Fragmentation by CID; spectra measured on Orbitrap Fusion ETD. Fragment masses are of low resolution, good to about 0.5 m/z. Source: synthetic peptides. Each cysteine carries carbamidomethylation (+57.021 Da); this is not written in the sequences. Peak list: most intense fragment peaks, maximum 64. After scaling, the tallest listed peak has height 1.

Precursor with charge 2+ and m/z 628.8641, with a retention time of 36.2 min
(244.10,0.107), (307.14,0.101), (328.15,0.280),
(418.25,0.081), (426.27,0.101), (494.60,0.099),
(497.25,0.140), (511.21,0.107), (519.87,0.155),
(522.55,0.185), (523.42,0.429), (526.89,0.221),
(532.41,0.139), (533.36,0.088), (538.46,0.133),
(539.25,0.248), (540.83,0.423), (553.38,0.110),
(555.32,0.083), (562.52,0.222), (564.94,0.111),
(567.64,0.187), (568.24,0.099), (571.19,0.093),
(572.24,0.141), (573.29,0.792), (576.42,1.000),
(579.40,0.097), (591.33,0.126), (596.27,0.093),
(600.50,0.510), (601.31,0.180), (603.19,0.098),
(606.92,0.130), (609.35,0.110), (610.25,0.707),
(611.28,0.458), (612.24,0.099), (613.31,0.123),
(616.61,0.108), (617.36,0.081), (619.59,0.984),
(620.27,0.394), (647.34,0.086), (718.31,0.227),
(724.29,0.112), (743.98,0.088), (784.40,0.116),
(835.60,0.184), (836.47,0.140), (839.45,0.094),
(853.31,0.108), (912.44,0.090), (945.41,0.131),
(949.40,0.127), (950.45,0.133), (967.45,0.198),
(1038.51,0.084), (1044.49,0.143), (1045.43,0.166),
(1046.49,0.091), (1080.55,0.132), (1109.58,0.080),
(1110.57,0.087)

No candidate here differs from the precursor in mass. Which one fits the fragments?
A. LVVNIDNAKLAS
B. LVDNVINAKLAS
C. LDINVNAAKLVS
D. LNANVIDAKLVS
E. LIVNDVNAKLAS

A; LVVNIDNAKLAS. Tally of matched b and y ions: 14 for A, 11 for B, 4 for C, 3 for D and 9 for E.

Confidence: secure, 99%
Fragment annotation: [(418.25, "y_4"), (426.27, "b_4"), (511.21, "a_5"), (539.25, "b_5"), (540.83, "b_10^2"), (572.24, "y_11^2"), (576.42, "b_11^2"), (603.19, "y_6"), (619.59, "precursor-H2O^2"), (718.31, "y_7"), (839.45, "b_8"), (945.41, "y_9"), (949.40, "b_9-H2O"), (950.45, "b_9-NH3"), (967.45, "b_9"), (1044.49, "y_10"), (1080.55, "b_10")]